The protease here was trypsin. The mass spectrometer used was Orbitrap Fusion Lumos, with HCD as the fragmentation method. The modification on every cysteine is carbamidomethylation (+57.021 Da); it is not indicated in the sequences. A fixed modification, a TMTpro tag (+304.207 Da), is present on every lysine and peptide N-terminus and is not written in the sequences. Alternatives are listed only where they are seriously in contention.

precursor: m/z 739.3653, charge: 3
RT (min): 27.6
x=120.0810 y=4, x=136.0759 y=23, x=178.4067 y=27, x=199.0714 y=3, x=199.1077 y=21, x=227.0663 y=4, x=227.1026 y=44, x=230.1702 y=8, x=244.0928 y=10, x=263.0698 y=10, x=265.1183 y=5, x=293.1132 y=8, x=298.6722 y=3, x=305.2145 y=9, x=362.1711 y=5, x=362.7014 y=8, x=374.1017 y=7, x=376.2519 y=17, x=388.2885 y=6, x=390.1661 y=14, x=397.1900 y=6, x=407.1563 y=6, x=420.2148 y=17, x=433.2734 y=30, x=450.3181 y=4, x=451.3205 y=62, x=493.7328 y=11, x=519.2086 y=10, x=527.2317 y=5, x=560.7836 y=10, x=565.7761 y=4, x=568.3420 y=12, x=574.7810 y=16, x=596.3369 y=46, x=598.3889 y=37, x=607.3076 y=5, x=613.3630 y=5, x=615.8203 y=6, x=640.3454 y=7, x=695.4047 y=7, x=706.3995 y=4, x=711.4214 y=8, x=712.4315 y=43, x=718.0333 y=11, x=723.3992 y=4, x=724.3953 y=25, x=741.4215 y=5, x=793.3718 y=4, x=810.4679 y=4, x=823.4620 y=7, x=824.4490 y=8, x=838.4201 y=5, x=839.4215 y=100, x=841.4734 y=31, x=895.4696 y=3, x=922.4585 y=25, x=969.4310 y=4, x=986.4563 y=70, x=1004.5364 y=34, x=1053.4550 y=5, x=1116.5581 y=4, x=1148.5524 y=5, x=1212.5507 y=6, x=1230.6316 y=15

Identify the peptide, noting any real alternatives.
AGYQDM(+15.99)PEYENFK
Assignment confidence: 99%

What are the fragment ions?
b5: 839.4215
b6: 986.4563
y1: 451.3205
b3: 596.3369
internal-PE: 227.1026
y3: 712.4315
y2: 598.3889
y5: 1004.5364
y4: 841.4734
b2: 433.2734
b4: 724.3953
b6-CH4SO: 922.4585
immonium Y: 136.0759
internal-PE-CO: 199.1077
b1: 376.2519
y7: 1230.6316
internal-PEY: 390.1661
a3: 568.3420
parent-CH4SO^3: 718.0333
internal-QD: 244.0928
internal-DM(+15.99): 263.0698
internal-PEYE: 519.2086
cleaved tag: 305.2145
internal-EY: 293.1132
y4-NH3: 824.4490
y3-NH3: 695.4047
y4-H2O: 823.4620
b8: 1212.5507
y7^2: 615.8203
internal-YQD: 407.1563
internal-EY-CO: 265.1183
b8-CH4SO: 1148.5524
y7-NH3^2: 607.3076
b6-NH3: 969.4310
y6-NH3: 1116.5581
immonium F: 120.0810

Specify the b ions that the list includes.
b1, b2, b3, b4, b5, b6 and b8.

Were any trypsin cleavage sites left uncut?
Missed cleavages: none.

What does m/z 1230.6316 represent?
m/z 1230.6316 is assigned as y7, that is, the last 7 residues (PEYENFK), charge 1+.

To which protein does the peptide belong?
Protein transport protein Sec23B (SEC23B, Q15437), residues 672 to 684.